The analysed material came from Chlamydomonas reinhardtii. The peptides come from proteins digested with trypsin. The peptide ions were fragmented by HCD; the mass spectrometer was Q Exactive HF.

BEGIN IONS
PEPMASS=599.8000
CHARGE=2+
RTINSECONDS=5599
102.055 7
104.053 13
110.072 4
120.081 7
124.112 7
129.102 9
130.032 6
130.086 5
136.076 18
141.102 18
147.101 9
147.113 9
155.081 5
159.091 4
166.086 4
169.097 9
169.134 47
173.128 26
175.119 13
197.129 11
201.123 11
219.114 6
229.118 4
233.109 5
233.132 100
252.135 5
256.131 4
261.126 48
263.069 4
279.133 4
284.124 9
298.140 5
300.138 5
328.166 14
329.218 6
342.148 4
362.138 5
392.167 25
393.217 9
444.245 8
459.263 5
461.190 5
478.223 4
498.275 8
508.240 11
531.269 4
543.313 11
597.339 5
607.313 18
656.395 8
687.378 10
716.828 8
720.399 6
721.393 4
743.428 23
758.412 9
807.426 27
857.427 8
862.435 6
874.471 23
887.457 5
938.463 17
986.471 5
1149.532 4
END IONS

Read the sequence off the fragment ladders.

The neutral mass is 1197.585 Da for the 2+ precursor at m/z 599.8000.

y-ion ladder, read starting at the C-terminus, from H2O plus a proton (19.018):
y1 147.113: +128.095 = K
y3 393.217: +246.104 = maybe M(+15.99) + V; order not shown
y4 508.240: +115.023 = D
y5 607.313: +99.073 = V
y6 720.399: +113.086 = L/I
y7 807.426: +87.027 = S
y8 938.463: +131.037 = M
From the final y ion to the full peptide (MH+): 260.13 = maybe L/I + M(+15.99), or P + Y; order not shown

Reading from the N-terminal end, the b series starts at a proton (1.007):
b2 261.126: +260.119 = maybe L/I + M(+15.99), or P + Y; order not shown
b3 392.167: +131.041 = M

So far the sequence reads {260.119}MSLVD{246.104}K, with masses in place of the unread parts. Each L may be isoleucine.

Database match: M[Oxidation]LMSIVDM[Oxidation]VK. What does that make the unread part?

The gap of 260.119 is M[Oxidation]L, calculated 260.119.
The gap of 246.104 is M[Oxidation]V, calculated 246.104.
The whole peptide comes to 1197.581 Da, against 1197.585 measured.

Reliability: secure, 99%
Annotated peaks:
* 233.132 = a2
* 261.126 = b2
* 807.426 = y7
* 392.167 = b3
* 874.471 = y8-CH4SO
* 743.428 = y7-CH4SO
* 607.313 = y5
* 938.463 = y8
* 328.166 = b3-CH4SO
* 104.053 = imm(M)
* 197.129 = b2-CH4SO
* 543.313 = y5-CH4SO
* 508.240 = y4
* 147.113 = y1
* 393.217 = y3
* 129.102 = y1-H2O
* 656.395 = y6-CH4SO
* 444.245 = y4-CH4SO
* 720.399 = y6
* 329.218 = y3-CH4SO
* 362.138 = int VDM[Oxidation]
* 130.086 = y1-NH3
* 461.190 = b4-H2O